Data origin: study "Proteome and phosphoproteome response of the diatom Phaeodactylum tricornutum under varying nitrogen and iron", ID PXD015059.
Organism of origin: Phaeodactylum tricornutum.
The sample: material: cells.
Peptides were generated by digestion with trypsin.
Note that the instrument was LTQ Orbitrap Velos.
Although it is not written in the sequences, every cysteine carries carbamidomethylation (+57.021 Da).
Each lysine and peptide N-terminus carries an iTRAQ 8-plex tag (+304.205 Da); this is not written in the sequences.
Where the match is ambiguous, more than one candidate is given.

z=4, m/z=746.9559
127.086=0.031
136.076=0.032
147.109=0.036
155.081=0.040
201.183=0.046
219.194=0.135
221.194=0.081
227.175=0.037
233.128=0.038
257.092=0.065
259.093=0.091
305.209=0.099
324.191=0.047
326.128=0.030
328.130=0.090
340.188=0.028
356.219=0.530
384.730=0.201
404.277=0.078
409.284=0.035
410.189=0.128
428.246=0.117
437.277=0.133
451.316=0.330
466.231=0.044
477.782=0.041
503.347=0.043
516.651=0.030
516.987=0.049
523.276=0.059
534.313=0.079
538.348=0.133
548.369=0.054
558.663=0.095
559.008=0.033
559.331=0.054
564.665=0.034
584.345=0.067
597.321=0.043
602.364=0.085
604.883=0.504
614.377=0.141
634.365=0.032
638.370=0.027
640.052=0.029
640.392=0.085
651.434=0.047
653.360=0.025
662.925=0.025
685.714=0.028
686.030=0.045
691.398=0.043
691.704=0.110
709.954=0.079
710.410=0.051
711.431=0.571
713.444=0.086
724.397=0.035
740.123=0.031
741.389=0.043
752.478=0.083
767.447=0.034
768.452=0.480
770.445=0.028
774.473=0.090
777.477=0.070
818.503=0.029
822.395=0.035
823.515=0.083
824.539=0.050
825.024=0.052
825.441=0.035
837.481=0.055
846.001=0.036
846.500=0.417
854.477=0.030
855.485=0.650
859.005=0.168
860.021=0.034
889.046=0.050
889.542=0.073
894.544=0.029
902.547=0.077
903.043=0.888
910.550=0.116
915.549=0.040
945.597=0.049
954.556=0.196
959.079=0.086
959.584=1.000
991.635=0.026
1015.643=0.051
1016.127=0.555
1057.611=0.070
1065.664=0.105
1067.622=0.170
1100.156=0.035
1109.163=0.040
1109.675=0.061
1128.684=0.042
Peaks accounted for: 451.316 is y1, 614.377 is y2, 711.431 is y3, 356.219 is y3²⁺, 768.452 is y4, 384.730 is y4²⁺, 855.485 is y5, 428.246 is y5²⁺, 954.556 is y6, 477.782 is y6²⁺, 404.277 is b1, 503.347 is b2, 604.883 is b5²⁺, 709.954 is b7²⁺, 774.473 is b8²⁺, 846.500 is b10²⁺, 903.043 is b11²⁺, 959.584 is b12²⁺, 1016.127 is b13²⁺, 1065.664 is b14²⁺, 837.481 is y5-H2O, 1128.684 is b16-H2O²⁺, 127.086 is int(GP-CO), 155.081 is int(GP), 227.175 is int(LL), 340.188 is int(PLE), 597.321 is int(PLESGL), 136.076 is immonium Y, 305.209 is intact tag
Assignment: VVCLKPLESGLLLVSGPYK 0.99
Elemental formula: C117[13C]21H234N31[15N]3O35S | Error: +1.1 ppm | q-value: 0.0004 | From protein: 60S ribosomal protein L6 (PTTT1_LOCUS46281, A0A8J9TCI9) | Organism: Phaeodactylum tricornutum | Observed mass: 2983.794 Da